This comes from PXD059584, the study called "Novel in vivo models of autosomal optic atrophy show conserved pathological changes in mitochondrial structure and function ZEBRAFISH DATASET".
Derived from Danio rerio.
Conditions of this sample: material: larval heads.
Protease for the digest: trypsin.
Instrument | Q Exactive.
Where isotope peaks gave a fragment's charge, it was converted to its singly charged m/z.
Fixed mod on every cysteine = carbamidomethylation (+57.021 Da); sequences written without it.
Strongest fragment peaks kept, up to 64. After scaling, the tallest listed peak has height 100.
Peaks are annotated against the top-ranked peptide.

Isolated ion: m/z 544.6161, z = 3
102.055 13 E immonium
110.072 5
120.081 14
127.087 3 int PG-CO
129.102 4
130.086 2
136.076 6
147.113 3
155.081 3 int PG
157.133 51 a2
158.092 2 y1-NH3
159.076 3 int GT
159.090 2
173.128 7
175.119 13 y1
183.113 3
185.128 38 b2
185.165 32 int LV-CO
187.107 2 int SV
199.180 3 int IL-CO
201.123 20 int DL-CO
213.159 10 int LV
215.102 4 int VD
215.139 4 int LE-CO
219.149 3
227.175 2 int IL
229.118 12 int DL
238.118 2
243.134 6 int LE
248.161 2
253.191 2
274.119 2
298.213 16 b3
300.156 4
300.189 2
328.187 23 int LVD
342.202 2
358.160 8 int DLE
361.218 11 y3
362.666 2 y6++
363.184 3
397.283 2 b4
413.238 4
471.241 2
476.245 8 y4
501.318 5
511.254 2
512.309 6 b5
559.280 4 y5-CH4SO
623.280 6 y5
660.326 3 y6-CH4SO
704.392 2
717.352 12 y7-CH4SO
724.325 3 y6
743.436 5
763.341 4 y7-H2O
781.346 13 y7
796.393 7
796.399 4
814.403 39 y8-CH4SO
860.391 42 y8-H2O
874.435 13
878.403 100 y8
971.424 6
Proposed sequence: AILVDLEPGTM[Oxidation]DSVR
Confidence in the match: confident
Molecular formula: C69H118N18O25S
Mass error: +1.7 ppm
Share of listed intensity explained: 82%
Bond coverage: 11 of 14
Neutral mass: 1630.826 Da
Residues the ladder does not order: A1-I2, L6-E7, S13-V14